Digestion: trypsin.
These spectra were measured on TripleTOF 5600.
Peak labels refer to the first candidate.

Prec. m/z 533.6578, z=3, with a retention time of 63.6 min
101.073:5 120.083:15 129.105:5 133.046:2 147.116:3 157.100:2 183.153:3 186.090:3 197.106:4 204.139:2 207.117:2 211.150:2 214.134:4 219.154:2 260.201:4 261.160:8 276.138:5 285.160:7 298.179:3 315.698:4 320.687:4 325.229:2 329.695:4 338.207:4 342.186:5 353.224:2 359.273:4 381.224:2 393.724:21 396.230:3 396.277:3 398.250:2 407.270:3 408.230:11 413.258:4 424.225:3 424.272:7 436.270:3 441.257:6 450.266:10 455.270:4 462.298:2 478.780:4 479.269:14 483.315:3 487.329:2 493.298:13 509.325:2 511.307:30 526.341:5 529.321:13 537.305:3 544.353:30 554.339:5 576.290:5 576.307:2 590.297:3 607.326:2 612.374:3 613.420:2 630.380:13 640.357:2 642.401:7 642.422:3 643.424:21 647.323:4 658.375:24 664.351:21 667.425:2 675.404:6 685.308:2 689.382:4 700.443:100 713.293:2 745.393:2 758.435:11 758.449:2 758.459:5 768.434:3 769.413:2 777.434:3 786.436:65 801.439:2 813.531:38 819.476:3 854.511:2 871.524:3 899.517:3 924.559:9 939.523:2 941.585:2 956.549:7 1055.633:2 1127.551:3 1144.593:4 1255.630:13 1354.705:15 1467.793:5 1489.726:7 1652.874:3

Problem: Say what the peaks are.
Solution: 101.073 immonium Q, 120.083 immonium F, 129.105 y1-H2O, 147.116 y1, 157.100 int(GV), 186.090 int(GQ), 197.106 b2-NH3, 214.134 b2, 260.201 y2, 276.138 int(FQ), 285.160 int(VGQ), 298.179 int(PLS), 320.687 b6-H2O²⁺, 329.695 b6²⁺, 359.273 y3, 393.724 b7²⁺, 396.277 a4, 407.270 y8²⁺, 424.272 b4, 441.257 b8-H2O²⁺, 450.266 b8²⁺, 478.780 b9²⁺, 487.329 y4, 493.298 b5-H2O, 511.307 b5, 544.353 y5, 630.380 a6, 640.357 b6-H2O, 643.424 y6, 658.375 b6, 700.443 y7, 768.434 b7-H2O, 769.413 b7-NH3, 786.436 b7, 813.531 y8, 871.524 a8, 899.517 b8, 924.559 y9-NH3, 939.523 b9-NH3, 941.585 y9, 956.549 b9

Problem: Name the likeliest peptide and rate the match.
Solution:
- GRPLSFQIGVGQVIK, very high, 99%

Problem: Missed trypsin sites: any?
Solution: There are none.

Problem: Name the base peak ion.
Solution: You are looking at y7 at m/z 700.443, which corresponds to the last 7 residues (GVGQVIK), charge 1+.